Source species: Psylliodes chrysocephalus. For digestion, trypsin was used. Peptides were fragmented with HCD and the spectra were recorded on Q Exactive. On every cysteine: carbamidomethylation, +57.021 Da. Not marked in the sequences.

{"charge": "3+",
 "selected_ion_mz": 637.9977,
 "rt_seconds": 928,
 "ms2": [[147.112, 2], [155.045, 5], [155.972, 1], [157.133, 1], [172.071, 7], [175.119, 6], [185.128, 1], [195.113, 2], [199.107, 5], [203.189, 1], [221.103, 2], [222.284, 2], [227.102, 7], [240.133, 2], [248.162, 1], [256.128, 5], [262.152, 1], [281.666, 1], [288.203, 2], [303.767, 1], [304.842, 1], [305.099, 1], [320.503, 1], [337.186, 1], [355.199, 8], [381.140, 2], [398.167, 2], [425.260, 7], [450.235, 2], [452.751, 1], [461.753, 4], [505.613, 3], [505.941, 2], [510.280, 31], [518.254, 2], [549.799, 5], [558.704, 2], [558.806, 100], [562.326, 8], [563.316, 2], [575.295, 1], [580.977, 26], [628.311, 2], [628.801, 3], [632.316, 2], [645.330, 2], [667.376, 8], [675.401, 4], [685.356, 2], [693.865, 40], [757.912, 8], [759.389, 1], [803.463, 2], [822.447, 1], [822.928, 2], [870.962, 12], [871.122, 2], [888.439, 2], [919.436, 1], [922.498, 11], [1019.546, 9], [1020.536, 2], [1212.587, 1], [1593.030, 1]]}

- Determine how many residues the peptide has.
  17 residues long.

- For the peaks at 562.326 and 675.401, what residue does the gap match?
  Difference 113.075, in line with leucine or isoleucine (L/I) (residue mass 113.084).

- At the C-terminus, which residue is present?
  Arginine [R].

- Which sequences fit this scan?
  GNPEKPGQETAQIHHIR, probability 99%

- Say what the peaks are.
  155.045: b2-NH3
172.071: b2
175.119: y1
281.666: y4++
288.203: y2
337.186: internal PEK-H2O
355.199: internal PEK
381.140: b4-NH3
398.167: b4
425.260: y3
562.326: y4
580.977: y15+++
632.316: p-NH3+++
675.401: y5
685.356: y12-NH3++
693.865: y12++
757.912: y13++
803.463: y6
870.962: y15++
919.436: b9-H2O